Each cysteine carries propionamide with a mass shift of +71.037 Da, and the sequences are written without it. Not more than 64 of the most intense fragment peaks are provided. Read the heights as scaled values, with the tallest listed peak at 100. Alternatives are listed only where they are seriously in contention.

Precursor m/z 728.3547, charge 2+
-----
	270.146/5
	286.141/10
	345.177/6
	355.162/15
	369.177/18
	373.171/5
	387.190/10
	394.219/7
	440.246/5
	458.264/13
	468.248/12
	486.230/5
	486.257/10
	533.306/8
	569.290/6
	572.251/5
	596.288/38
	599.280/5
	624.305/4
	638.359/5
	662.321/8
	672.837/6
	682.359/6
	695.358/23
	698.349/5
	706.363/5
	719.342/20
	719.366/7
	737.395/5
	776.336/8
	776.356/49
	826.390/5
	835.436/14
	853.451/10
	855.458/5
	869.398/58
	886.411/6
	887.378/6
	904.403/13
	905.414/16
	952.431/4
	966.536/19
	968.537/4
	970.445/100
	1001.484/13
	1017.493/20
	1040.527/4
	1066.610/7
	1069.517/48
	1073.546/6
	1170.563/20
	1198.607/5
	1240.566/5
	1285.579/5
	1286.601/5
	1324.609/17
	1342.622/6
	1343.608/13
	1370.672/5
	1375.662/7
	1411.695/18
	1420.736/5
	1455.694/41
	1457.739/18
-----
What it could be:
1) IGDTVTCVCQFK [0.99]
PTMs: only the fixed ones
Formula: C62H102N16O20S2
Monoisotopic mass: 1454.6898 Da
Backbone bonds with an ion: 8 of 11
From protein: Tomoregulin-2 (TMEFF2, Q9UIK5)
Location: 83-94
Residues whose order the peaks leave open: C9-K12
Peak labels: y4 = 596.288, y5 +V = 695.358, y6 +C = 869.398, y7 +T = 970.445, y8 +V = 1069.517, y9 +T = 1170.563, y10 +D = 1285.579, y11 +G = 1342.622, b3 +IGD = 286.141, b4 +T = 387.190, b5 +V = 486.257, y7-H2O = 952.431, y11-H2O = 1324.609, b4-H2O = 369.177, b5-H2O = 468.248, b6-H2O = 569.290, a5 = 458.264, precursor-H2O++ = 719.342, precursor = 1455.694, GDTV internal = 373.171

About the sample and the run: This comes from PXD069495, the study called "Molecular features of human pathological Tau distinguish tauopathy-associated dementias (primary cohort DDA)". Material from Homo sapiens was analysed. Experimental condition: material: cerebral cortex; clinical group: Alzheimer disease; extract: sarkosyl-insoluble fraction. Digestion of the proteins employed trypsin. The experiment used timsTOF Pro as its mass spectrometer.